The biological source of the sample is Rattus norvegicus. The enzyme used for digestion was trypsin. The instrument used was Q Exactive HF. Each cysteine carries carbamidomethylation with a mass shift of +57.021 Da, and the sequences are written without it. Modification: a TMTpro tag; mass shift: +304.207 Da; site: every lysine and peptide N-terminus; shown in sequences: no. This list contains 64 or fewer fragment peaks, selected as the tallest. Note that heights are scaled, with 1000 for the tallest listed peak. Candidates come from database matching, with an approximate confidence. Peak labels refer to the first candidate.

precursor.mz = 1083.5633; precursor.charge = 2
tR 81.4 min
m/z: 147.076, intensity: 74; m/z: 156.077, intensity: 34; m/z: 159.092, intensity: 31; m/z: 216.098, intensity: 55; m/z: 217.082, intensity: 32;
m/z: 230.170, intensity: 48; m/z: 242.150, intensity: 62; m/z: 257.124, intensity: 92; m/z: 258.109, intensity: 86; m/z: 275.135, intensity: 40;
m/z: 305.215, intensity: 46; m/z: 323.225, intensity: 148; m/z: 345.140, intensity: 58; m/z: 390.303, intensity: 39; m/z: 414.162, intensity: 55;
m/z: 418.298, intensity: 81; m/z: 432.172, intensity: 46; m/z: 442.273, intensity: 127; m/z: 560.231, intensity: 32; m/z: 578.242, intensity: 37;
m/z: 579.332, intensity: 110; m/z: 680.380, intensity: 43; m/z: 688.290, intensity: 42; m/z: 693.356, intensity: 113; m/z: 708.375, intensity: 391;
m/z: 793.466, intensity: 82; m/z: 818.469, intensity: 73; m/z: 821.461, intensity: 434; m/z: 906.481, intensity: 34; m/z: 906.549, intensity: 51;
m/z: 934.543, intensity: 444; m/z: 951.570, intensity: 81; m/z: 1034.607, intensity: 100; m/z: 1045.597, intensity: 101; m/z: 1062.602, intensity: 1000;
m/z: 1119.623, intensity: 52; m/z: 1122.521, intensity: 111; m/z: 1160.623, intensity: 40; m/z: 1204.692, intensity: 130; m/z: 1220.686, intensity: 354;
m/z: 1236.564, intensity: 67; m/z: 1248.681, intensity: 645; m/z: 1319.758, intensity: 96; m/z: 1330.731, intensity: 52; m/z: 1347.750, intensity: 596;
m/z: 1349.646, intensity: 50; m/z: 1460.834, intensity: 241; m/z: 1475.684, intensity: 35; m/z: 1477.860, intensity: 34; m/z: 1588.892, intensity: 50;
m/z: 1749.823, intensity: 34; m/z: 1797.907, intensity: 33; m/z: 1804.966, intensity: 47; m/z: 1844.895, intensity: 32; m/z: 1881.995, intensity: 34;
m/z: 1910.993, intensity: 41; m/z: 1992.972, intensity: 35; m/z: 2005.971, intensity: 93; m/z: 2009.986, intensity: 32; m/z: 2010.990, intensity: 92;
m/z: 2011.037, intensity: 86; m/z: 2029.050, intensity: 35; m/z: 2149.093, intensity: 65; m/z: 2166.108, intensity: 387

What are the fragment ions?
* 147.076 = y1 +Q
* 275.135 = y2 +Q
* 578.242 = y5 +TDS
* 442.273 = b1 +H
* 579.332 = b2 +H
* 708.375 = b3 +E
* 821.461 = b4 +I
* 934.543 = b5 +L
* 1062.602 = b6 +Q
* 1248.681 = b7 +W
* 1347.750 = b8 +V
* 1460.834 = b9 +L
* 1588.892 = b10 +Q
* 1804.966 = b12 +TD
* 257.124 = y2-H2O
* 258.109 = y2-NH3
* 345.140 = y3-NH3
* 560.231 = y5-H2O
* 688.290 = y6-H2O
* 1330.731 = b8-NH3
* 680.380 = a3
* 793.466 = a4
* 906.549 = a5
* 1034.607 = a6
* 1220.686 = a7
* 1319.758 = a8
* 216.098 = internal SQ
* 217.082 = internal TD
* 242.150 = internal LQ
* 432.172 = internal QTDS
* 159.092 = imm(W)
* 305.215 = whole tag

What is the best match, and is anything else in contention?
HHEILQWVLQTDSQQ, probability 99%